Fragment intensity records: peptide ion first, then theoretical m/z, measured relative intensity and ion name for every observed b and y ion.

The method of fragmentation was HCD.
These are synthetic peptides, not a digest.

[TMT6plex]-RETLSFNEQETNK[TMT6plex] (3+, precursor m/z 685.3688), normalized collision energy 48
> 193.639|21 = b1++
> 258.161|19 = b2++
> 308.684|24 = b3++
> 365.226|18 = b4++
> 376.276|100 = y1
> 386.271|34 = b1
> 408.742|49 = b5++
> 482.277|17 = b6++
> 490.319|82 = y2
> 515.314|12 = b2
> 539.298|47 = b7++
> 591.366|62 = y3
> 603.819|11 = b8++
> 616.362|8 = b3
> 720.409|21 = y4
> 729.446|8 = b4
> 816.478|23 = b5
> 963.546|8 = b6
> 1077.589|11 = b7

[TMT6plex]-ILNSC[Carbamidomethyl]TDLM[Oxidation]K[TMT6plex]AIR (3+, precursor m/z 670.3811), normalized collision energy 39
> 175.119|80 = y1
> 288.203|11 = y2
> 343.254|100 = b1
> 358.753|11 = y4++
> 359.240|16 = y3
> 456.338|59 = b2
> 488.812|7 = y6++
> 570.381|66 = b3
> 657.413|36 = b4
> 716.498|8 = y4
> 817.444|12 = b5
> 918.492|7 = b6
> 1033.519|68 = b7
> 1146.603|11 = b8

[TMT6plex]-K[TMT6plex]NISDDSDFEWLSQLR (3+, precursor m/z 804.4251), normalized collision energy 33
> 175.119|9 = y1
> 288.203|2 = y2
> 294.218|3 = b1++
> 351.239|7 = b2++
> 407.781|9 = b3++
> 416.262|2 = y3
> 451.297|6 = b4++
> 503.294|9 = y4
> 508.811|30 = b5++
> 566.324|37 = b6++
> 587.428|1 = b1
> 609.840|5 = b7++
> 616.378|8 = y5
> 667.354|39 = b8++
> 740.888|9 = b9++
> 802.457|15 = y6
> 805.409|100 = b10++
> 898.449|7 = b11++
> 931.500|5 = y7
> 954.991|3 = b12++
> 998.507|1 = b13++
> 1078.568|8 = y8
> 1119.078|2 = b15++
> 1193.595|2 = y9
> 1280.627|5 = y10
> 1395.654|3 = y11

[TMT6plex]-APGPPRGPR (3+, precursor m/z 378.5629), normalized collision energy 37
> 175.119|52 = y1
> 272.172|7 = y2
> 301.207|45 = b1
> 329.193|15 = y3
> 368.714|4 = y7++
> 398.260|6 = b2
> 403.248|5 = b6++
> 417.241|54 = y8++
> 455.282|100 = b3
> 582.347|4 = y5
> 736.421|5 = y7
> 833.474|7 = y8

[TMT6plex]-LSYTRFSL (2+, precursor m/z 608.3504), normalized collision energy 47
> 132.102|18 = y1
> 219.134|25 = y2
> 343.254|53 = b1
> 366.202|3 = y3
> 425.753|16 = b5++
> 430.286|100 = b2
> 522.303|11 = y4
> 542.803|4 = b7++
> 593.350|57 = b3
> 623.351|6 = y5
> 694.397|25 = b4
> 786.414|5 = y6
> 873.446|20 = y7